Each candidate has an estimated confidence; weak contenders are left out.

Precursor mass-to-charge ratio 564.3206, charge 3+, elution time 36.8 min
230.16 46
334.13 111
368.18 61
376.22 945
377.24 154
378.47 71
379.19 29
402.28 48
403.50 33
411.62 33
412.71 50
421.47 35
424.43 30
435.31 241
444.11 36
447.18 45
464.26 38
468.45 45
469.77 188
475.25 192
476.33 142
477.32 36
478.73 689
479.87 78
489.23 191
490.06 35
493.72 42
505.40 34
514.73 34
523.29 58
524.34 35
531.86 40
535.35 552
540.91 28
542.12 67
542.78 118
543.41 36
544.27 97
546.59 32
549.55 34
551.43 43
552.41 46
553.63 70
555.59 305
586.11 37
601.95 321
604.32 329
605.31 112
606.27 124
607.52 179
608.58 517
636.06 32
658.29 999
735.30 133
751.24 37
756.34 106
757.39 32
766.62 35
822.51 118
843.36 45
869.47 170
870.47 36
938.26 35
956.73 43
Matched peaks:
- y_1 +K[+229.1629], 376.22
- y_2 +E, 505.40
- y_3 +T, 606.27
- y_4 +E, 735.30
- b_2 +[+229.1629]-TA, 402.28
- b_3 +S, 489.23
- b_8^2, 478.73
- b_9^2 +E, 542.78
- b_11^2 +TE, 658.29
- y_1+i, 377.24
- b_3+i, 490.06
Possible sequences:
1) [+229.1629]-TASAPNLAETEK[+229.1629] at M+1 (prob. 0.80)

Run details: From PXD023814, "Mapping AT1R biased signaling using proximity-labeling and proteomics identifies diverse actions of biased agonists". Sampled organism(s): Homo sapiens. The protease here was trypsin. Fragmentation method: CID. MS2 resolution: low (0.5 m/z tolerance).